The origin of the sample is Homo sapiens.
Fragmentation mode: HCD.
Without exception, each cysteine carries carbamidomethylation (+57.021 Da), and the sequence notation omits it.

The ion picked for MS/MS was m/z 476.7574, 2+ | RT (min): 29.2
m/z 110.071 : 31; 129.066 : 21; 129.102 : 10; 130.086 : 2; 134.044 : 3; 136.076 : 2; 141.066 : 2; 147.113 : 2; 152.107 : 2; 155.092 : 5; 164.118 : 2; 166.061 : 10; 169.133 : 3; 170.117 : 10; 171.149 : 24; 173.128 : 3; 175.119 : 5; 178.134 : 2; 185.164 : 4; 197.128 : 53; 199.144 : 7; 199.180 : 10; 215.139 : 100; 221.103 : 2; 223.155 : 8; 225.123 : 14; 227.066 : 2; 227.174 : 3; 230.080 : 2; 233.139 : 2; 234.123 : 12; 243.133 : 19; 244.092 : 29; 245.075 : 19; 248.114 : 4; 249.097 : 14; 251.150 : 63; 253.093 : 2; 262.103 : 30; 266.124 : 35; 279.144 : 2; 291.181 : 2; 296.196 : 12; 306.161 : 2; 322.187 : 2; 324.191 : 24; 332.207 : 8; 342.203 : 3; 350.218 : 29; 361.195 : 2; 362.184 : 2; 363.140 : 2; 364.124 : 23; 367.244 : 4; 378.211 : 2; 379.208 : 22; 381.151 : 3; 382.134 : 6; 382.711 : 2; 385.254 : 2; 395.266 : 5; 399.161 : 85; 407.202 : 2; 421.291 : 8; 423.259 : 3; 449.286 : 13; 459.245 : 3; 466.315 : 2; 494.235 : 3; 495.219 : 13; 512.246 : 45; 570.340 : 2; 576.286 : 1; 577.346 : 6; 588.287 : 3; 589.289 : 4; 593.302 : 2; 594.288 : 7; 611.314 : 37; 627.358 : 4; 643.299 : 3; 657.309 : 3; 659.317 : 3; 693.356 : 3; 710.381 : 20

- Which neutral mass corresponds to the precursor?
  It comes to 951.500 Da, via (m/z − 1.00728) × 2.

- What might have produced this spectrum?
  * EIVVIHQD (prob. 0.99)

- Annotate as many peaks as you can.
  a2 = 215.139; y3 = 399.161; int. IH = 251.150; y4 = 512.246; y5 = 611.314; int. HQ = 266.124; immonium H = 110.071; y2 = 262.103; y2-18 = 244.092; int. VIH = 350.218; int. VV-28 = 171.149; b3-18 = 324.191; int. IHQ = 379.208; y6 = 710.381; y2-17 = 245.075; b2 = 243.133; b2-18 = 225.123; int. VVIH = 449.286; y4-17 = 495.219; int. IH-28 = 223.155; y5-17 = 594.288; int. VV = 199.144; y3-17 = 382.134; y4-17(2+) = 248.114; y6-17 = 693.356; b3 = 342.203; y1 = 134.044; b4-18 = 423.259; y4-18 = 494.235; y3-18 = 381.151; y5(2+) = 306.161; y5-18 = 593.302